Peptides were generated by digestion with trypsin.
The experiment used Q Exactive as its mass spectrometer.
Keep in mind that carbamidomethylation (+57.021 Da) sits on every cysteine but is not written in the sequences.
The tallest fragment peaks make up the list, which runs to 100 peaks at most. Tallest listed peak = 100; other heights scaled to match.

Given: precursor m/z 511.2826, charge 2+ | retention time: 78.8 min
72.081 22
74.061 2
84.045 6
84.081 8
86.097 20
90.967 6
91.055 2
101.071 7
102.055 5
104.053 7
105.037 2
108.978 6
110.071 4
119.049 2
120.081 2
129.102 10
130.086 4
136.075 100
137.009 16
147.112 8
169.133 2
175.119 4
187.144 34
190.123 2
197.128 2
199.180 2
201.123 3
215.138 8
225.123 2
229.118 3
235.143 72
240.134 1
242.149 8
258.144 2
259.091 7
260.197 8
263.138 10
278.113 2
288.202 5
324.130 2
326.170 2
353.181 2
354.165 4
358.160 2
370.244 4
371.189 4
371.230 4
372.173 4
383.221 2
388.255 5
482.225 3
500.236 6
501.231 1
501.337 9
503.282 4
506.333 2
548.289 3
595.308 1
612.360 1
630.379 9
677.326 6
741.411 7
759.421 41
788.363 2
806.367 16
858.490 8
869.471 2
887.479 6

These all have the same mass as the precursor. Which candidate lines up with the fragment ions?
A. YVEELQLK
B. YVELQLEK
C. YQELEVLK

Answer: A
Matches (b and y ions) = 8 for A, 5 for B and 3 for C.

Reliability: 99%
Peak annotations: 136.075: Imm-Y, 235.143: a2, 759.421: y6, 72.081: Imm-V, 86.097: Imm-L/I, 263.138: b2, 129.102: y1-H2O, 630.379: y5, 501.337: y4, 242.149: int LQ, 84.081: Imm-K-NH3, 858.490: y7, 260.197: y2, 147.112: y1, 741.411: y6-H2O, 259.091: int EE, 101.071: Imm-Q, 84.045: Imm-E-H2O, 500.236: int EELQ, 102.055: Imm-E, 388.255: y3, 354.165: int EEL-H2O, 371.189: int ELQ, 370.244: y3-H2O, 371.230: y3-NH3, 130.086: y1-NH3, 372.173: int EEL, 229.118: int VE, 201.123: int VE-CO, 358.160: int VEE, 353.181: int ELQ-H2O